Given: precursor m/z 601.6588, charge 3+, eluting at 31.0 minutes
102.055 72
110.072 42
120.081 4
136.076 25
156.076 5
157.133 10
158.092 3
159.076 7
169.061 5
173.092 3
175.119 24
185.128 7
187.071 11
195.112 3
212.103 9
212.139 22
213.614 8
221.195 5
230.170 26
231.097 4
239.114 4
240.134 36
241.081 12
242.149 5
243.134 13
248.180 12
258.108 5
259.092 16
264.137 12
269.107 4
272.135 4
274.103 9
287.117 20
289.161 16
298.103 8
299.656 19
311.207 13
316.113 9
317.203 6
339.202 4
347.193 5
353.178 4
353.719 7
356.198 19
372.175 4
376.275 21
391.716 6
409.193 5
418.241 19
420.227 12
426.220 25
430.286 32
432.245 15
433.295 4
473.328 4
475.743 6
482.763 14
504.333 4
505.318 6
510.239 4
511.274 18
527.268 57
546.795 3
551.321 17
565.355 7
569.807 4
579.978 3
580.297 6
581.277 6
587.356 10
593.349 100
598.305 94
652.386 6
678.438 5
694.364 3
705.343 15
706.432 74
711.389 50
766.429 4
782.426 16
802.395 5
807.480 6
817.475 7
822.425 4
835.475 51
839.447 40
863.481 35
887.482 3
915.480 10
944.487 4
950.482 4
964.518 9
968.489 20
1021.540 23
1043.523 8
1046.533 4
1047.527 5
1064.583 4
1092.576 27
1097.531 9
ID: [TMT6plex]-SLYLEEGALATHNR (prob. 0.99)
Modified residues: a TMT 6/10/11-plex tag on the N-terminus
Calculated mass: 1801.9526 Da
Matched intensity: 73%
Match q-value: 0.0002
Source protein: 3-methyl-2-oxobutanoate dehydrogenase subunit VorB (vorB, A0A6P1ZL90)
Location: 221-234
Protein's organism: Oceanidesulfovibrio marinus
Order not fixed by the main ion series: none
Peak identities:
ion	m/z
immonium E	102.055
immonium H	110.072
immonium Y	136.076
internal-AL-CO	157.133
y1-NH3	158.092
internal-EG-CO	159.076
internal-EG-H2O	169.061
internal-AT	173.092
y1	175.119
internal-AL	185.128
internal-EG	187.071
y3^2	213.614
intact tag	230.170
internal-EE-CO	231.097
internal-TH	239.114
internal-EE-H2O	241.081
internal-GAL	242.149
internal-LE	243.134
internal-EGA	258.108
internal-EE	259.092
y4^2	264.137
y2-NH3	272.135
y2	289.161
internal-EEG-H2O	298.103
y5^2	299.656
internal-EEG	316.113
b1	317.203
y6-H2O^2	347.193
y6^2	356.198
internal-LEE	372.175
y7^2	391.716
y3-NH3	409.193
y8^2	420.227
y3	426.220
b2	430.286
y9-H2O^2	475.743
y4-NH3	510.239
y4	527.268
a3	565.355
y5-H2O	580.297
y5-NH3	581.277
b3	593.349
y5	598.305
a4	678.438
y6-NH3	694.364
b4	706.432
y6	711.389
y7	782.426
a5	807.480
y8-NH3	822.425
b5	835.475
y8	839.447
y9-H2O	950.482
b6	964.518
y9	968.489
b7	1021.540
a8	1064.583
b8	1092.576
y10	1097.531

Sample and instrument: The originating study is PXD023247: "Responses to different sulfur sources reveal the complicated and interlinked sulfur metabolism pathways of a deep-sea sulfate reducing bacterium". Source species: Oceanidesulfovibrio marinus. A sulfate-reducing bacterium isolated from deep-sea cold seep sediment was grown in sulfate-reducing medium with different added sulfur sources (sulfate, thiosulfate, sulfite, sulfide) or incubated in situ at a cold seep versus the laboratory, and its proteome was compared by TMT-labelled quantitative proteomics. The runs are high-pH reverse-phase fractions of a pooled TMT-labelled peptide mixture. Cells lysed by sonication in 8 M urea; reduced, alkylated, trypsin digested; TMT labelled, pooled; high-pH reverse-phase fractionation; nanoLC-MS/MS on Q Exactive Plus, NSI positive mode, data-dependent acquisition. Conditions of this sample: run type: fraction series; strain: CS1; material: cells. Cleavage enzyme: trypsin. Fragmentation by HCD; spectra measured on Q Exactive Plus.